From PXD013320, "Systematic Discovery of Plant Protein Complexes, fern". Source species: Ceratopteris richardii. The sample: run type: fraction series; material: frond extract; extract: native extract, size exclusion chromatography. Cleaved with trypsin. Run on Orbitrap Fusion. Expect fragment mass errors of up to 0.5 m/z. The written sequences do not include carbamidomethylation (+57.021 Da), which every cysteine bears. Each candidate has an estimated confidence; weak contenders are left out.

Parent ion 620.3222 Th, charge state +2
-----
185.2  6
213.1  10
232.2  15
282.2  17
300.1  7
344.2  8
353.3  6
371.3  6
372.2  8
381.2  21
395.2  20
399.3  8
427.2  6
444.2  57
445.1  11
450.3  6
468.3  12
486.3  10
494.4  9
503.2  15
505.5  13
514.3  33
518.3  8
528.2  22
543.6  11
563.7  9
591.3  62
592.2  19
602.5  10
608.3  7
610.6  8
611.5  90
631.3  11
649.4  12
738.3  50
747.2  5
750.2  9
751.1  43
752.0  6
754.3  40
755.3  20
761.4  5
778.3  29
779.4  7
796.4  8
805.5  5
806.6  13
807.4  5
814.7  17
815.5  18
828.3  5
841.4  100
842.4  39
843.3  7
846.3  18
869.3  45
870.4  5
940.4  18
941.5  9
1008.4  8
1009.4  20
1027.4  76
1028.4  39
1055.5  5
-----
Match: VLSVSYFPDGR (99%)
Modified residues: none | Error: +0.2 ppm | Intensity explained: 64% | Backbone bonds with an ion: 7 of 10 | Organism: Ceratopteris richardii | Observed mass: 1238.630 Da
Identified fragments:
m/z 841.4: y7
m/z 611.5: precursor-H2O++
m/z 1027.4: y9
m/z 591.3: y5
m/z 444.2: y4
m/z 754.3: y6
m/z 842.4: y7 M+1
m/z 1028.4: y9 M+1
m/z 514.3: y9++
m/z 778.3: b7-H2O
m/z 381.2: b4-H2O
m/z 755.3: y6 M+1
m/z 592.2: y5 M+1
m/z 940.4: y8
m/z 282.2: b3-H2O
m/z 232.2: y2
m/z 468.3: b5-H2O
m/z 649.4: b6
m/z 631.3: b6-H2O
m/z 445.1: y4 M+1
m/z 213.1: b2
m/z 486.3: b5
m/z 941.5: y8 M+1
m/z 399.3: b4
m/z 796.4: b7
m/z 1008.4: b9
m/z 300.1: b3
m/z 371.3: a4
m/z 427.2: y4-NH3
m/z 185.2: a2